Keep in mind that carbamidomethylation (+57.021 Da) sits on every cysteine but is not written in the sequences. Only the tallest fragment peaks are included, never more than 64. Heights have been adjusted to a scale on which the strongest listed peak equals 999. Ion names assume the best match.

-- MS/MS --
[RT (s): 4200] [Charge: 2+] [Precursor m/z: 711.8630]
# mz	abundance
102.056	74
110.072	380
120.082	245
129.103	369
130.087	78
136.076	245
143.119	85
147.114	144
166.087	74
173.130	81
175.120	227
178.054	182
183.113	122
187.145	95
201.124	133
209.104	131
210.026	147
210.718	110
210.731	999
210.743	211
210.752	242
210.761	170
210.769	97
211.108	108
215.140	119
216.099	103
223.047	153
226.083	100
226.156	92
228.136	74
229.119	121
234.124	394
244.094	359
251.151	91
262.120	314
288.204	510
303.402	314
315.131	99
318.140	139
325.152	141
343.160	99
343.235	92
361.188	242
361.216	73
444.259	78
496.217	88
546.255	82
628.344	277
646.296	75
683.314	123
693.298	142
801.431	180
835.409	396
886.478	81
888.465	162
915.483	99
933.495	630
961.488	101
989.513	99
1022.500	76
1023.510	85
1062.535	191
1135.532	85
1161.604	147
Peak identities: 175.120 = y1 +R, 288.204 = y2 +I, 628.344 = y5 +PQD, 933.495 = y8 +PAH, 1062.535 = y9 +E, 1161.604 = y10 +V, 262.120 = b2 +NF, 361.188 = b3 +V, 1135.532 = b10, 915.483 = y8-H2O, 234.124 = a2, 646.296 = int(PAHPQD), 102.056 = imm(E), 110.072 = imm(H), 120.082 = imm(F)
Candidate: NFVEPAHPQDIR
P(correct): 99%
Modified residues: none; Molecular formula: C63H95N19O19; Backbone bonds with an ion: 6 of 11; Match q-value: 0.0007; Measured neutral mass: 1421.711 Da

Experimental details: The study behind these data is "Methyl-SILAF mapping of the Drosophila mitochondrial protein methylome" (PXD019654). In terms of species, the sample is from Drosophila melanogaster. The peptides result from digestion with trypsin. Spectra were acquired by HCD fragmentation.